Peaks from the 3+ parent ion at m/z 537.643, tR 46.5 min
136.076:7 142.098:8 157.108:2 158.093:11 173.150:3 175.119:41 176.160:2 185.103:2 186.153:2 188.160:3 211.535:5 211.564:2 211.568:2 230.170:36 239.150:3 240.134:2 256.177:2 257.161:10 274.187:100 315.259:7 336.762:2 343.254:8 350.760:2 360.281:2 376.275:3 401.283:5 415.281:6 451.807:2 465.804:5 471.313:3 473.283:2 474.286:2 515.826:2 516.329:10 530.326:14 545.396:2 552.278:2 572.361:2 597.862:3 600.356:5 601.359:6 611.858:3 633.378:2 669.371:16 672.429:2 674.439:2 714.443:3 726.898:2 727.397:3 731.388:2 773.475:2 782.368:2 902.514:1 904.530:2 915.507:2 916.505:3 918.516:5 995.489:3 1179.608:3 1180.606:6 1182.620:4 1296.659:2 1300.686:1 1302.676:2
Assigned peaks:
| m/z | ion |
|---|---|
| 136.076 | Y immonium |
| 157.108 | y1-H2O |
| 158.093 | y1-NH3 |
| 175.119 | y1 |
| 230.170 | tag ion |
| 256.177 | y2-H2O |
| 257.161 | y2-NH3 |
| 274.187 | y2 |
| 315.259 | a1 |
| 343.254 | b1 |
| 350.760 | b2 2+ |
| 415.281 | b3 2+ |
| 465.804 | b4 2+ |
| 530.326 | b5 2+ |
| 552.278 | y4 |
| 611.858 | b6 2+ |
| 669.371 | b7 2+ |
| 782.368 | y6 |
Likeliest peptide: (tmt)-LK(tmt)ETEYDVR
Estimated confidence: almost certain, 99%
PTMs: a TMT 6/10/11-plex tag on the N-terminus and a TMT 6/10/11-plex tag on K2 | Elemental formula: C66[13C]8H121N15[15N]2O22 | Theoretical neutral mass: 1609.9081 Da | Matched intensity: 67% | Source protein: Arginase-1 (Arg1, Q61176) | Protein positions: 40-48 | Taxon: Mus musculus | Observed mass: 1609.907 Da | Order not shown by the fragments: none

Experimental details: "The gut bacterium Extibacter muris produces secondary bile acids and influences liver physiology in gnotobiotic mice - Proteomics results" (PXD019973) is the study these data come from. The sample material stems from Mus musculus. Conditions of this sample: material: liver. The peptides come from proteins digested with trypsin. These spectra were measured on Q Exactive HF.